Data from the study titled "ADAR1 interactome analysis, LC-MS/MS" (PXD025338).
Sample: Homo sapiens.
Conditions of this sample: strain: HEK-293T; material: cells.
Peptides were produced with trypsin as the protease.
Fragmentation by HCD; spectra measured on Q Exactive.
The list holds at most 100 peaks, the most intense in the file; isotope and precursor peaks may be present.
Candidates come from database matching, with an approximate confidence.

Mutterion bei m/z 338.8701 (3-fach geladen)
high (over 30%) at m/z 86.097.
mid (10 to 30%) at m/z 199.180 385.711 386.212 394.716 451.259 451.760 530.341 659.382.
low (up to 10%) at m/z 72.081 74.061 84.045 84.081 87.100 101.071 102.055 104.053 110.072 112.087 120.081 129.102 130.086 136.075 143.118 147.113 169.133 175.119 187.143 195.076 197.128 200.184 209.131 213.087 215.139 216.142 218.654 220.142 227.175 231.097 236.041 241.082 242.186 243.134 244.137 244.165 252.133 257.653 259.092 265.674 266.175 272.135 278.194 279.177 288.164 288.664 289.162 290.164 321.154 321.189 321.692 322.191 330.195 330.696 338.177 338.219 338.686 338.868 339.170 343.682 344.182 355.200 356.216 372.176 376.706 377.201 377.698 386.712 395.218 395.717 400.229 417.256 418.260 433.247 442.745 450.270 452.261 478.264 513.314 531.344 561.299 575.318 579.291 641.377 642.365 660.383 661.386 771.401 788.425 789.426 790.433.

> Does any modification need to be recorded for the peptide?
Negative.

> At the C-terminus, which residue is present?
R, that is, arginine.

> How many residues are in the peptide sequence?
Residues: 8.

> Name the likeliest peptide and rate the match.
LIEELKNR, 99%

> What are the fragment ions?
[(84.05, "E-H2O immonium"), (84.08, "K-NH3 immonium"), (86.10, "L/I immonium"), (87.10, "L/I immonium M+1"), (102.06, "E immonium"), (112.09, "R-NH3 immonium"), (175.12, "y1+"), (199.18, "a2+"), (200.18, "a2+ M+1"), (209.13, "y3++"), (215.14, "int IE-CO"), (216.14, "int IE-CO M+1"), (227.18, "b2+"), (231.10, "int EE-CO"), (241.08, "int EE-H2O"), (242.19, "int LK"), (243.13, "int IE"), (244.14, "int IE M+1"), (259.09, "int EE"), (265.67, "y4++"), (266.18, "y4++ M+1"), (272.14, "y2-NH3+"), (289.16, "y2+"), (290.16, "y2+ M+1"), (321.19, "y5-H2O++"), (321.69, "y5-H2O++ M+1"), (322.19, "y5-H2O++ M+2"), (330.20, "y5++"), (330.70, "y5++ M+1"), (338.87, "precursor+++"), (356.22, "b3+"), (372.18, "int IEE"), (385.71, "y6-H2O++"), (386.21, "y6-H2O++ M+1"), (386.71, "y6-H2O++ M+2"), (394.72, "y6++"), (395.22, "y6++ M+1"), (395.72, "y6++ M+2"), (400.23, "y3-NH3+"), (417.26, "y3+"), (418.26, "y3+ M+1"), (442.75, "y7-NH3++"), (451.26, "y7++"), (451.76, "y7++ M+1"), (452.26, "y7++ M+2"), (513.31, "y4-NH3+"), (530.34, "y4+"), (531.34, "y4+ M+1"), (641.38, "y5-H2O+"), (659.38, "y5+"), (660.38, "y5+ M+1"), (661.39, "y5+ M+2"), (771.40, "y6-NH3+"), (788.43, "y6+"), (789.43, "y6+ M+1"), (790.43, "y6+ M+2")]

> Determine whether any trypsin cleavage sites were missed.
1: after K6.

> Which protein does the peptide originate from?
STE20-like serine/threonine-protein kinase (SLK, Q9H2G2), residues 1056 to 1063.